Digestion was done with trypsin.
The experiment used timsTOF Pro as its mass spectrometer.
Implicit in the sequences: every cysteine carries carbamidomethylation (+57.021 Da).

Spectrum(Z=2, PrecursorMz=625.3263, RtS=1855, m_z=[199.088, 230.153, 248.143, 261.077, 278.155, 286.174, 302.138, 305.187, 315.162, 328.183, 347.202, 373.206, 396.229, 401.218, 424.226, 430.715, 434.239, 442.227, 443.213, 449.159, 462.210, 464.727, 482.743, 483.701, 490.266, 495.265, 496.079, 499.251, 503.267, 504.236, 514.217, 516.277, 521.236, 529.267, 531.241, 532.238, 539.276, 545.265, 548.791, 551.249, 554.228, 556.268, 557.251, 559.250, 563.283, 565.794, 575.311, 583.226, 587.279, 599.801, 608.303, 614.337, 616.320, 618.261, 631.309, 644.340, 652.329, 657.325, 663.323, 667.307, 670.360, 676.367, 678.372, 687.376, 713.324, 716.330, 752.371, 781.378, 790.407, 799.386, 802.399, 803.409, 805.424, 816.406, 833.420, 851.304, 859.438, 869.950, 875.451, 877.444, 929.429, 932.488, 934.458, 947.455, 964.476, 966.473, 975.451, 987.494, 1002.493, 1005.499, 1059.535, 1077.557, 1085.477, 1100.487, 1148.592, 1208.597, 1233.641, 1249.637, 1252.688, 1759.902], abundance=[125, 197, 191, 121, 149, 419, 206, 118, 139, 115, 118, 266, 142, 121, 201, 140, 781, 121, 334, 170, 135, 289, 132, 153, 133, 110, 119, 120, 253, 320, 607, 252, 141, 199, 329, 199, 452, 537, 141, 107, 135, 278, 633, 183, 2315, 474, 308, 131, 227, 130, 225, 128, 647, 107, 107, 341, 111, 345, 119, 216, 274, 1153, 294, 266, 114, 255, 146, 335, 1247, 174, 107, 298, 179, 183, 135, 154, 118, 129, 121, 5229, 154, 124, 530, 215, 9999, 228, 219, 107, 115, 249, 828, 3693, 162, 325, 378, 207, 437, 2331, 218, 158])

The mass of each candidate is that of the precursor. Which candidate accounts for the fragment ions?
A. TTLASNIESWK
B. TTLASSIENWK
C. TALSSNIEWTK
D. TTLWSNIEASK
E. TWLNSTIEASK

(C)
Count the b and y ions that match: 2 for A, 3 for B, 15 for C, 3 for D and 3 for E.

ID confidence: very high, 99%
Peak identities: 230.15 y2-H2O, 286.17 b3, 373.21 b4, 430.72 y7-NH3^2, 434.24 y3, 442.23 b5-H2O, 482.74 y8^2, 539.28 y9^2, 545.27 y4-H2O, 556.27 b6-H2O, 557.25 b6-NH3, 563.28 y4, 565.79 y10-H2O^2, 616.32 precursor-H2O^2, 676.37 y5, 687.38 b7, 790.41 y6, 799.39 b8-NH3, 816.41 b8, 859.44 y7-H2O, 877.44 y7, 947.46 y8-NH3, 964.48 y8, 1002.49 b9, 1059.54 y9-H2O, 1077.56 y9, 1148.59 y10, 1249.64 precursor